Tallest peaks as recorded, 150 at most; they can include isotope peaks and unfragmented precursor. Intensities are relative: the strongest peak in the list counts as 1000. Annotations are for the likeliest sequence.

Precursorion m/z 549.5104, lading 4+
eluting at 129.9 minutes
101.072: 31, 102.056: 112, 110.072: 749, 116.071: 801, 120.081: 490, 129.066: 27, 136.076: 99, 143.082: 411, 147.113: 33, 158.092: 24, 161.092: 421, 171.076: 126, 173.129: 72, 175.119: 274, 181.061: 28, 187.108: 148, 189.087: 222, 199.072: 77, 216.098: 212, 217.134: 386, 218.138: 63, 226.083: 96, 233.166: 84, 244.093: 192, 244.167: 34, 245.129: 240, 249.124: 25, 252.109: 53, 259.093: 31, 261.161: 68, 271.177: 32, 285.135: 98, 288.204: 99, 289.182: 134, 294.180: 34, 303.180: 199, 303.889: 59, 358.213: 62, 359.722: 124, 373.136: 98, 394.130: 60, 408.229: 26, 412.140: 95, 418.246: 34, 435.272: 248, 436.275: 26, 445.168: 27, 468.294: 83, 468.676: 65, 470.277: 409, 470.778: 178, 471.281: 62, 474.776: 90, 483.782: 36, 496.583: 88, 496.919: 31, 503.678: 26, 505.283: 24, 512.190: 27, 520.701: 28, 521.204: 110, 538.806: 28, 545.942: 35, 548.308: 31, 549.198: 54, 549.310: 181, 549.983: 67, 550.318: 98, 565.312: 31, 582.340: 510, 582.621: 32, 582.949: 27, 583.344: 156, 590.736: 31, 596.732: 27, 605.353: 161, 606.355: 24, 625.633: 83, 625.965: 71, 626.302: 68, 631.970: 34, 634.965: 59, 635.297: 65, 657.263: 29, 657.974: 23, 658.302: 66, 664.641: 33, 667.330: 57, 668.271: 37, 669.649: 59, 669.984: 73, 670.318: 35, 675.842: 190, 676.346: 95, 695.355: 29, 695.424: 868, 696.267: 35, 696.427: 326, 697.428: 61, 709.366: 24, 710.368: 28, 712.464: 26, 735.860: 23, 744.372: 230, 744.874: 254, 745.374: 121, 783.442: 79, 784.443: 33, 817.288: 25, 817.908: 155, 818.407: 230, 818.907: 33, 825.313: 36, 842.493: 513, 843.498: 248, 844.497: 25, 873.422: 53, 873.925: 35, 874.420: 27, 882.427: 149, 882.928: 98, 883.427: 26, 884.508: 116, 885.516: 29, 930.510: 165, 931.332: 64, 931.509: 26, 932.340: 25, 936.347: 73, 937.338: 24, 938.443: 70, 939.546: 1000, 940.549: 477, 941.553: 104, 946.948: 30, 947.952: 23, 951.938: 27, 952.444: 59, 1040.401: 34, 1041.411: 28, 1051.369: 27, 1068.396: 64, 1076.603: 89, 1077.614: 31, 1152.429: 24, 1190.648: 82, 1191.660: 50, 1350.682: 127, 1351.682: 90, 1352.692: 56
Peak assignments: [(175.119, "y(1) +R"), (288.204, "y(2) +I"), (435.272, "y(3) +F"), (582.340, "y(4) +F"), (695.424, "y(5) +L"), (842.493, "y(6) +F"), (939.546, "y(7) +P"), (470.277, "y(7) 2+"), (1076.603, "y(8) +H"), (538.806, "y(8) 2+"), (1190.648, "y(9) +N"), (1350.682, "y(10) +C[Carbamidomethyl]"), (675.842, "y(10) 2+"), (744.372, "y(11) 2+ +H"), (496.583, "y(11) 3+"), (817.908, "y(12) 2+ +F"), (882.427, "y(13) 2+ +E"), (946.948, "y(14) 2+ +E"), (669.649, "y(15) 3+ +N"), (189.087, "b(2) +ST"), (158.092, "y(1)-NH3"), (271.177, "y(2)-NH3"), (418.246, "y(3)-NH3"), (565.312, "y(4)-NH3"), (667.330, "y(10)-NH3 2+"), (735.860, "y(11)-NH3 2+"), (873.422, "y(13)-H2O 2+"), (938.443, "y(14)-NH3 2+"), (171.076, "b(2)-H2O"), (161.092, "a(2)"), (216.098, "int(TN)"), (217.134, "int(PF-CO)"), (226.083, "int(NE-H2O)"), (233.166, "int(FL-CO)"), (244.093, "int(NE)"), (245.129, "int(PF)"), (252.109, "int(NH)"), (259.093, "int(EE)"), (261.161, "int(FL)"), (285.135, "int(FH)"), (358.213, "int(PFL)"), (373.136, "int(NEE)"), (408.229, "int(FLF)"), (412.140, "int(HC[Carbamidomethyl]N)"), (445.168, "int(FHC[Carbamidomethyl])"), (505.283, "int(PFLF)"), (549.198, "int(HC[Carbamidomethyl]NH)"), (102.056, "E immonium"), (110.072, "H immonium"), (120.081, "F immonium"), (218.138, "int(PF-CO) 13C"), (436.275, "y(3) 13C"), (470.778, "y(7) 2+ 13C"), (471.281, "y(7) 2+ 13C2"), (496.919, "y(11) 3+ 13C"), (583.344, "y(4) 13C"), (669.984, "y(15) 3+ 13C"), (670.318, "y(15) 3+ 13C2"), (676.346, "y(10) 2+ 13C"), (696.427, "y(5) 13C"), (697.428, "y(5) 13C2"), (744.874, "y(11) 2+ 13C"), (745.374, "y(11) 2+ 13C2"), (818.407, "y(12) 2+ 13C"), (818.907, "y(12) 2+ 13C2"), (843.498, "y(6) 13C"), (844.497, "y(6) 13C2"), (873.925, "y(13)-H2O 2+ 13C"), (874.420, "y(13)-H2O 2+ 13C2"), (882.928, "y(13) 2+ 13C"), (883.427, "y(13) 2+ 13C2"), (940.549, "y(7) 13C"), (941.553, "y(7) 13C2"), (1077.614, "y(8) 13C"), (1191.660, "y(9) 13C"), (1351.682, "y(10) 13C"), (1352.692, "y(10) 13C2")]
Peptide: STNEEFHC[Carbamidomethyl]NHPFLFFIR (high, 99%)
Modifications: carbamidomethylation on C8 | Calculated mass: 2194.0054 Da | Error: +3.2 ppm | Matched intensity: 70% | From protein: Serpin B3 (SERPINB3, P29508) | Residues: 358-374 | Taxon: Homo sapiens | Observed mass: 2194.012 Da

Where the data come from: The sample originates from Homo sapiens. Sample details: material: stimulated saliva; extract: LysC and trypsin digest; method: nano-LC C18 reversed phase, Q Exactive HF, top12 DDA HCD. The fragments were produced by HCD.